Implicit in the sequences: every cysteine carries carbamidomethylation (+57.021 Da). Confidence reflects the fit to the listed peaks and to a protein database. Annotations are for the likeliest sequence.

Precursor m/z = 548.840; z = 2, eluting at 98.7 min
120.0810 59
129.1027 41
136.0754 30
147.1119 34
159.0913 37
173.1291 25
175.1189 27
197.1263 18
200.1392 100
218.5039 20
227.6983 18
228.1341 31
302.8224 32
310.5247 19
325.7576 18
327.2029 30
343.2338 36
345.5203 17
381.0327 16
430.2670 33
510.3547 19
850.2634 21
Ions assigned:
* 147.1119 = y1 +K
* 343.2338 = y3 +PV
* 430.2670 = y4 +S
* 228.1341 = b2 +NL
* 327.2029 = b3 +V
* 129.1027 = y1-H2O
* 200.1392 = a2
Possible peptides:
#1 NLVNILSPVK (99%)
Formula: C50H89N13O14
Calculated monoisotopic mass: 1095.6652 Da
Matched intensity: 45%
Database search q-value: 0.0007
Protein match: High-affinity zinc uptake system protein ZnuA (znuA, B4EVT9)
Residues: 193-202
Protein's organism: Proteus mirabilis
Order taken from the database: N1-L2, N4-L6, P8-V9

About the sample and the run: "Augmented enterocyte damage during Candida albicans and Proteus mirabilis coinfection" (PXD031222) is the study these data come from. The study's record names Candida albicans and Proteus mirabilis HI4320. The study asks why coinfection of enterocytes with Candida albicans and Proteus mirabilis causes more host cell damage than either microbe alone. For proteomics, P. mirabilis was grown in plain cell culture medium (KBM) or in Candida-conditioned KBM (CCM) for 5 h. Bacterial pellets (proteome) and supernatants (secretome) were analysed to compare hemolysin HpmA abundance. The sample was digested using trypsin. MS used: Q Exactive HF.